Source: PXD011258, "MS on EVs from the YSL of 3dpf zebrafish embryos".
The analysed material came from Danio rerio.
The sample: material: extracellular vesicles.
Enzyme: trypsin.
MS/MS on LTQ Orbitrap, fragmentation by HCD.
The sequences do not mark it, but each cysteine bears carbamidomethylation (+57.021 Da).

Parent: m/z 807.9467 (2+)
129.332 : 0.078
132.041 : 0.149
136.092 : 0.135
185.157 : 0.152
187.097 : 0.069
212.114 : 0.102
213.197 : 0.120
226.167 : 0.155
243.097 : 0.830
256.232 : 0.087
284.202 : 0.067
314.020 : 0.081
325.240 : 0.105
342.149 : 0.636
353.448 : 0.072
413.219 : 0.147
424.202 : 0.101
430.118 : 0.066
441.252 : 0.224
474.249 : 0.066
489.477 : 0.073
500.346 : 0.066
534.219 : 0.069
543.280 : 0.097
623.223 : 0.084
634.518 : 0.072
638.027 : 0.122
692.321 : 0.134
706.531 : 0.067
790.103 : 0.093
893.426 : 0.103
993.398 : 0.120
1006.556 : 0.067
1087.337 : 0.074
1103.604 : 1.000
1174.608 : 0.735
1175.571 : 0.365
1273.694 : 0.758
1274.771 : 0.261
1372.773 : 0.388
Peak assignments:
1006.556 y8
1103.604 y9
1174.608 y10
1273.694 y11
1372.773 y12
441.252 b4
543.280 y9-H2O++
424.202 b4-NH3
ID: NQVVAPLTEELVFR
Posterior probability: 0.90
Modified residues: none | Elemental formula: C73H119N19O22 | Matched intensity: 41% | Bonds covered: 5 of 13 | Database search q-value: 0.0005 | Taxon: Danio rerio | Neutral mass: 1613.879 Da | Order not fixed by the main ion series: N1-Q2, L7-R14